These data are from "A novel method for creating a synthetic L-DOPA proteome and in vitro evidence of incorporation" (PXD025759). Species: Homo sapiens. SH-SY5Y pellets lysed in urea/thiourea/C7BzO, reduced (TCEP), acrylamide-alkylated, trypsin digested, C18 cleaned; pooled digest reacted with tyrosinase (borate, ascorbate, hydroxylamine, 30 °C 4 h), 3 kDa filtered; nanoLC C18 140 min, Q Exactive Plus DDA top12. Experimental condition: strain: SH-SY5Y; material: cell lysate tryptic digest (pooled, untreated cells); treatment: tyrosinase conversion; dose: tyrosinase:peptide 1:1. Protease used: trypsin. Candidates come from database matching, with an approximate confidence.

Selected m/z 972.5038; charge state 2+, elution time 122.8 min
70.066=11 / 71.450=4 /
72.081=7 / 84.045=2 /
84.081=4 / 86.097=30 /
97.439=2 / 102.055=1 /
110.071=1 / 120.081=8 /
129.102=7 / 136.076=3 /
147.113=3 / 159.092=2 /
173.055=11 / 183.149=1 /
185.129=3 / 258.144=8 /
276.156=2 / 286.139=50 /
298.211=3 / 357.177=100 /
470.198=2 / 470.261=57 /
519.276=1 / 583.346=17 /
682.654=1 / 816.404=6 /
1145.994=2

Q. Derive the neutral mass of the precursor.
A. Taking the proton mass 1.00728 off the m/z and then multiplying by 2 gives 1942.993 Da.

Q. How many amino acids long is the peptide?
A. Peptide length = 17 residues.

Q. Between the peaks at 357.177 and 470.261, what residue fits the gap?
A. Subtraction gives 113.084, which matches the residue mass of leucine or isoleucine (L/I) (113.084).

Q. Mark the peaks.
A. 147.113 [y1], 276.156 [y2], 519.276 [y4], 816.404 [y7], 173.055 [b1], 286.139 [b2], 357.177 [b3], 470.261 [b4], 583.346 [b5], 129.102 [y1-H2O], 258.144 [a2], 185.129 [int. LA], 298.211 [int. LAI], 70.066 [P immonium], 84.045 [E-H2O immonium], 84.081 [K-NH3 immonium], 86.097 [L/I immonium], 102.055 [E immonium]

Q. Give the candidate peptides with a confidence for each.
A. [Carbamyl]-ELAILLGM[Oxidation]LDPAEKDEK (confidence 90%)